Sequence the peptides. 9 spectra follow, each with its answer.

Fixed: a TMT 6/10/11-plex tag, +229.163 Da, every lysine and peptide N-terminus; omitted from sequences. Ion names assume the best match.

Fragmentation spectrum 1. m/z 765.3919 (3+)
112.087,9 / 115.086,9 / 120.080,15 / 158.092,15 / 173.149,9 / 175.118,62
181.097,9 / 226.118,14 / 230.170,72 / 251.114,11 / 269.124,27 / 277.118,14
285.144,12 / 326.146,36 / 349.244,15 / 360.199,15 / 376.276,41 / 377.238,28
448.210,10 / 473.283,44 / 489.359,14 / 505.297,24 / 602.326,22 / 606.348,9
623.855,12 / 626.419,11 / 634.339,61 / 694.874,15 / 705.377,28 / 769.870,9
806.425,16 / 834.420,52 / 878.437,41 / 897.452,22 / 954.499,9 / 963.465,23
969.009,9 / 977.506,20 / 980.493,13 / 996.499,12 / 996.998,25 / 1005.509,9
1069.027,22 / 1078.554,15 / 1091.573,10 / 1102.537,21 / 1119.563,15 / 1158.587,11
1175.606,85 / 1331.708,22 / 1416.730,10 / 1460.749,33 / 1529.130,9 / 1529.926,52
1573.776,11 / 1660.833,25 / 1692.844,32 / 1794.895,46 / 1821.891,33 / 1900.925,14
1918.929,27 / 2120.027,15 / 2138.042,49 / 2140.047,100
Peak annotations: {"y10": 1175.606, "intact tag": 230.170, "y1": 175.118, "b3": 634.339, "b5": 834.420, "y4": 473.283, "y7": 878.437, "y12": 1460.749, "b13": 1821.891, "b12": 1692.844, "b1": 377.238, "b4": 705.377, "y14": 1660.833, "b15^2 M+1": 996.998, "b2": 505.297, "b6": 963.465, "y11": 1331.708, "y5": 602.326, "b7-NH3": 1102.537, "y8": 977.506, "a5": 806.425, "y1-NH3": 158.092, "a1": 349.244, "y9": 1078.554, "imm F": 120.080, "y3": 360.199, "b7": 1119.563, "int. FE": 277.118, "b15^2": 996.499, "y10-NH3": 1158.587, "b10": 1416.730, "a7": 1091.573, "a3": 606.348, "imm R-NH3": 112.087}
Matches:
#1 FQEAEERPTVFEELGQR 0.99

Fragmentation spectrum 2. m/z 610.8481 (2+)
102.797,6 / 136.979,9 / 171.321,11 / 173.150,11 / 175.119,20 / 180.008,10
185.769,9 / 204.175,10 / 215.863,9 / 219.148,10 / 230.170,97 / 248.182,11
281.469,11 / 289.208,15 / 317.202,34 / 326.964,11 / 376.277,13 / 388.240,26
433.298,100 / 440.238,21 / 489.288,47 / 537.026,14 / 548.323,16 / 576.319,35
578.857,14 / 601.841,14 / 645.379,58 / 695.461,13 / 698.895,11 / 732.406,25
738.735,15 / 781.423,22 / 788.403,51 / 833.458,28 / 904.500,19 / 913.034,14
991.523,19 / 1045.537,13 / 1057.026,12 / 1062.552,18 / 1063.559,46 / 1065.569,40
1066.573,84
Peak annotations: {"y2": 433.298, "intact tag": 230.170, "y4": 645.379, "b6": 788.403, "b3": 489.288, "b4": 576.319, "b1": 317.202, "y6": 833.458, "b2": 388.240, "y5": 732.406, "y7": 904.500, "y3": 548.323, "a1": 289.208, "precursor-H2O^2": 601.841, "y1": 376.277}
Matches:
#1 SATSPDGK 0.99

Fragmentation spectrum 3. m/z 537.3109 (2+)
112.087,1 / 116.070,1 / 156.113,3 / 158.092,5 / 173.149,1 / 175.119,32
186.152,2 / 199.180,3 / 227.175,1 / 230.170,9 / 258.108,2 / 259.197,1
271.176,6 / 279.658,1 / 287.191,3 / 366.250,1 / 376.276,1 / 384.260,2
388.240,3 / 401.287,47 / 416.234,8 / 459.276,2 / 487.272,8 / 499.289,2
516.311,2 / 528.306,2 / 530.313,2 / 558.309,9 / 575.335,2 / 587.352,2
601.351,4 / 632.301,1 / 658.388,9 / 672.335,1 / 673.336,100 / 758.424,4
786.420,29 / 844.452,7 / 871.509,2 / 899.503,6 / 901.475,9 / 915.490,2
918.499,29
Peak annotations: {"b5": 673.336, "y3": 401.287, "y1": 175.119, "b6": 786.420, "intact tag": 230.170, "y6": 658.388, "b4": 558.309, "b2": 416.234, "b3": 487.272, "b7": 899.503, "y2-NH3": 271.176, "y1-NH3": 158.092, "a6": 758.424, "b1": 287.191, "a2": 388.240, "int. LL-CO": 199.180, "y4": 516.311, "a3": 459.276, "a7": 871.509, "precursor-H2O^2": 528.306, "y3-NH3": 384.260, "y4-NH3": 499.289, "y5": 587.352, "a4": 530.313, "int. AAD": 258.108, "int. LL": 227.175, "a1": 259.197, "imm R-NH3": 112.087}
Matches:
#1 GEAADLLR 0.99

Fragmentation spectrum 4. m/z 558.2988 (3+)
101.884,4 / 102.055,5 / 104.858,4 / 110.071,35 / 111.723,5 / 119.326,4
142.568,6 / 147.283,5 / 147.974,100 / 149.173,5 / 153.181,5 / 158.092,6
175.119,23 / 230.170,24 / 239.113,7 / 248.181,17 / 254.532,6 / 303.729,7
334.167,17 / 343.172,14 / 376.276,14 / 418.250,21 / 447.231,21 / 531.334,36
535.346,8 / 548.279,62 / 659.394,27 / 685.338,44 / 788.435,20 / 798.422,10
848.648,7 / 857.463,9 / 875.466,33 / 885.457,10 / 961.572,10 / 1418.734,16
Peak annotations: {"y5": 548.279, "y6": 685.338, "b3": 531.334, "imm H": 110.071, "b6": 875.466, "b4": 659.394, "intact tag": 230.170, "y1": 175.119, "b2": 418.250, "y4": 447.231, "b5": 788.435, "y6-H2O^2": 334.167, "y6^2": 343.172, "y7": 798.422, "y8": 885.457, "b6-H2O": 857.463, "int. HT": 239.113, "y1-NH3": 158.092, "imm E": 102.055}
Matches:
#1 STLQESLHTGQSR 0.99

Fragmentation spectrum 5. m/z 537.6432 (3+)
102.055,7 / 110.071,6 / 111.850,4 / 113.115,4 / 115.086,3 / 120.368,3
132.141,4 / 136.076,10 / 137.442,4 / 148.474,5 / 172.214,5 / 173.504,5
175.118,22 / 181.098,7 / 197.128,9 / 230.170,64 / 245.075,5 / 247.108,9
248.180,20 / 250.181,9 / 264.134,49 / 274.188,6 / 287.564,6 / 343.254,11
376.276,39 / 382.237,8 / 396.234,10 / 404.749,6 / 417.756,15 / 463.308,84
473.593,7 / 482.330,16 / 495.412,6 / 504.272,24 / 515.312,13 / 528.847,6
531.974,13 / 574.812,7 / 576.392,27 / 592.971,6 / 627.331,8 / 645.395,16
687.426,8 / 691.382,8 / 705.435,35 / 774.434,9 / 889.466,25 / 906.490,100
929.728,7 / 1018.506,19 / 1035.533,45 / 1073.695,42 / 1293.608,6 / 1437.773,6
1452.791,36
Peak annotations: {"b5": 906.490, "y2": 463.308, "intact tag": 230.170, "b6": 1035.533, "y1": 376.276, "y4": 705.435, "y3": 576.392, "b5-NH3": 889.466, "b6-NH3": 1018.506, "b2-NH3": 482.330, "b3-NH3": 645.395, "b1": 343.254, "b4^2": 396.234, "imm Y": 136.076, "b4-NH3": 774.434, "b2^2": 250.181, "y4-H2O": 687.426, "b7^2": 574.812, "imm E": 102.055, "int. ED": 245.075}
Matches:
#1 IRYEDEISK 0.99

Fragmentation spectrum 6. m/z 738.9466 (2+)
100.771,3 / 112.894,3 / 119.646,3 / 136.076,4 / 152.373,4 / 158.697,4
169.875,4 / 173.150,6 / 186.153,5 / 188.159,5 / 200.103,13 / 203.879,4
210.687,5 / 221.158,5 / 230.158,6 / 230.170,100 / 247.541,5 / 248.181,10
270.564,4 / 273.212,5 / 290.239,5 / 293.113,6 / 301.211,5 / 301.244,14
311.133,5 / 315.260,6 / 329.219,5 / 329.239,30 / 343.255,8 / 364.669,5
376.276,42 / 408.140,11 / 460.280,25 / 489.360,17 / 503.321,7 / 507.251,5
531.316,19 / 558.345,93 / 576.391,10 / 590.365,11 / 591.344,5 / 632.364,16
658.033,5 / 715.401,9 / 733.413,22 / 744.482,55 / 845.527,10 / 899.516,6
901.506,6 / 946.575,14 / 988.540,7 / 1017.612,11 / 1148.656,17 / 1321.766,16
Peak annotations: {"intact tag": 230.170, "y5": 744.482, "y1": 376.276, "b1": 329.239, "b2": 460.280, "b5": 733.413, "b3": 531.316, "y9": 1148.656, "y2": 489.360, "b4": 632.364, "a1": 301.244, "y7": 946.575, "y8": 1017.612, "y3": 576.391, "y6": 845.527, "b5-H2O": 715.401, "b8": 988.540, "a3": 503.321, "b7": 901.506}
Matches:
#1 VMATTPASLK 0.99

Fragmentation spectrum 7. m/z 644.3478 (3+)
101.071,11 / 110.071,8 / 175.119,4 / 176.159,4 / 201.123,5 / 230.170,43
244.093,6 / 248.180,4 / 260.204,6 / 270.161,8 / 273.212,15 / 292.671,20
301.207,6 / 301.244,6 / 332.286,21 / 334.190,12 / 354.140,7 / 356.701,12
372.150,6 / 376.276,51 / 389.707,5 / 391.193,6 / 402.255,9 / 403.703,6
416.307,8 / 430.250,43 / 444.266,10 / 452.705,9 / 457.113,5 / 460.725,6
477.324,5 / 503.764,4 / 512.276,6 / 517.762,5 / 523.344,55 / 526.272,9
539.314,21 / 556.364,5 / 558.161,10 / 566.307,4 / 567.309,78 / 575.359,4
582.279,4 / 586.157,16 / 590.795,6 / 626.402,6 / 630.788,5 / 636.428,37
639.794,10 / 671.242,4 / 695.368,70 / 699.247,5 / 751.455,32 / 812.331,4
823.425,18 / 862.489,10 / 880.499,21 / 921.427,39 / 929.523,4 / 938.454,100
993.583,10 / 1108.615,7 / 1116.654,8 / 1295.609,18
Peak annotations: {"b6": 938.454, "b3": 567.309, "b4": 695.368, "y2": 523.344, "y1": 376.276, "intact tag": 230.170, "b2": 430.250, "b6-NH3": 921.427, "y3": 636.428, "y4": 751.455, "y5": 880.499, "a3": 539.314, "b9": 1295.609, "b5": 823.425, "a1": 273.212, "imm Q": 101.071, "b9-NH3^2": 639.794, "y6": 993.583, "y5-H2O": 862.489, "b7^2": 526.272, "a2": 402.255, "imm H": 110.071, "y7": 1108.615, "b5-NH3^2": 403.703, "b6-H2O^2": 460.725, "b8^2": 590.795, "int. QQD": 372.150, "int. QD": 244.093, "b1": 301.207, "b7-NH3^2": 517.762, "b8-NH3^2": 582.279}
Matches:
#1 AEHQQDLEDLFK 0.99

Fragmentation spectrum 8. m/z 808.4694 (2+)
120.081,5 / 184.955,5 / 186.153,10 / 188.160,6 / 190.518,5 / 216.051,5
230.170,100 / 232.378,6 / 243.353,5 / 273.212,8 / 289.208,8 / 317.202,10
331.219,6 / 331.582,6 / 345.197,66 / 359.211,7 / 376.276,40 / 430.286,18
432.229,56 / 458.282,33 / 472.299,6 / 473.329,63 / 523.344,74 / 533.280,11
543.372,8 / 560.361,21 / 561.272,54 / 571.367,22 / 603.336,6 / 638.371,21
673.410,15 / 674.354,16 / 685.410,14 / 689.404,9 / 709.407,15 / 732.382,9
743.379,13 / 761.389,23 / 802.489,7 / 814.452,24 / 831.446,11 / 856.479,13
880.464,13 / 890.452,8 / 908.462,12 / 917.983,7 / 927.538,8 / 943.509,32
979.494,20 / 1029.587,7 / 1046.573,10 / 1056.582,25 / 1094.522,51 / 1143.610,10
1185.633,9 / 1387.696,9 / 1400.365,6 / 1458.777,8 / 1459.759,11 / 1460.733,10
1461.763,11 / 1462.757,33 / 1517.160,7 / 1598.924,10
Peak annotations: {"intact tag": 230.170, "b1": 345.197, "y2": 473.329, "y1": 376.276, "b2": 458.282, "b7": 1056.582, "b5": 814.452, "b3": 571.367, "y3": 560.361, "a2": 430.286, "b4": 685.410, "b8": 1143.610, "a1": 317.202, "y4": 689.404, "a3": 543.372, "b6": 927.538, "y5": 802.489}
Matches:
#1 DLLNELESPK 0.99

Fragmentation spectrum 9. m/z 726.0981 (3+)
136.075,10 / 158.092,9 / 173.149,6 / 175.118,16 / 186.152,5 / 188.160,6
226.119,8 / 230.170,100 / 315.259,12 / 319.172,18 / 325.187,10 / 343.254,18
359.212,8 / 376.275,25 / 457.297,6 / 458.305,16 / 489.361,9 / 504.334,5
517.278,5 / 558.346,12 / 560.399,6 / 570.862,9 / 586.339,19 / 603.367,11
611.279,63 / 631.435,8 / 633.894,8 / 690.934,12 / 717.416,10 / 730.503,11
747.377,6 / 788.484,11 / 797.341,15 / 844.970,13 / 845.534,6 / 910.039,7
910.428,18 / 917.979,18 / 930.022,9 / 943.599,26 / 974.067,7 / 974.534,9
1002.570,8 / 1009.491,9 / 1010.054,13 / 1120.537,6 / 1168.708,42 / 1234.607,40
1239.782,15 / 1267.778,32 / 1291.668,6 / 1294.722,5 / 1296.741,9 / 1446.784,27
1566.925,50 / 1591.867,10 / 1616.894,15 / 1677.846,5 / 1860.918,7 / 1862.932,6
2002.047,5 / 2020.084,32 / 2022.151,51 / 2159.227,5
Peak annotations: {"intact tag": 230.170, "b9": 1446.784, "y1": 376.275, "b11": 1616.894, "y5": 730.503, "y2": 489.361, "y4": 631.435, "b1": 359.212, "b5": 747.377, "y6": 845.534, "y3": 560.399, "b3": 517.278}
Matches:
#1 EASTENKIDVAAIK 0.90

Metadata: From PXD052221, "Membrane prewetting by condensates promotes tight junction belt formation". Species sampled: Canis lupus familiaris. Peptides were produced with trypsin as the protease. Run on Orbitrap Fusion Lumos.